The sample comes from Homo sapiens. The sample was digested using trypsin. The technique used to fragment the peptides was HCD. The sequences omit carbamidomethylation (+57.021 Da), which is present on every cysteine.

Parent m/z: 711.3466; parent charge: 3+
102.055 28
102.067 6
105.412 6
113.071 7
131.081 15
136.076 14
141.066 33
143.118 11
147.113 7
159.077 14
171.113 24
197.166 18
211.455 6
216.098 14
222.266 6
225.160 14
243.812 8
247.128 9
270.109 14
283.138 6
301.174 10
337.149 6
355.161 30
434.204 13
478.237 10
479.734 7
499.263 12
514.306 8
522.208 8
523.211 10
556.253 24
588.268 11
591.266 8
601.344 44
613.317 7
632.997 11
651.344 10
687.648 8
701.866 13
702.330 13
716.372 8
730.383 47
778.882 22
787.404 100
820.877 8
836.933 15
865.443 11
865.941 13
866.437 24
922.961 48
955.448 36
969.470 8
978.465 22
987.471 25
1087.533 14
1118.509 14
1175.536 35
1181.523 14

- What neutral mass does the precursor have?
  Using (m/z − 1.00728) × 3, the mass is 2131.018 Da.

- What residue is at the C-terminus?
  Lysine, symbol K.

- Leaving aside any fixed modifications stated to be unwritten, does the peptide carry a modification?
  Yes. Present: deamidation on N4.

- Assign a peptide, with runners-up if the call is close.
  GTEN[Deamidated]GVNGTLTSNVADSPRNK
Confidence in the match: strong, 90%
Alternative assignments: GTENGVN[Deamidated]GTLTSNVADSPRNK [very weak, 10%]

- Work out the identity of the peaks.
  y7 = 787.40; y18^2+ = 922.96; y14^2+ = 730.38; y5 = 601.34; b2-18 = 141.07; Imm-E = 102.06; y19^2+ = 987.47; y17^2+ iso2 = 866.44; int VA = 171.11; y19-18^2+ = 978.47; y15-17^2+ = 778.88; y2^2+ = 131.08; y16^2+ = 836.93; b3-18 = 270.11; b2 = 159.08; y17^2+ iso1 = 865.94; y13^2+ = 701.87; int VA-28 = 143.12; y17^2+ = 865.44; y5^2+ = 301.17; y12^2+ = 651.34; y6 = 716.37; y4 = 514.31; y1 = 147.11

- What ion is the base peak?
  Identity of m/z 787.404: y7 - the last 7 residues (ADSPRNK), charge 1+.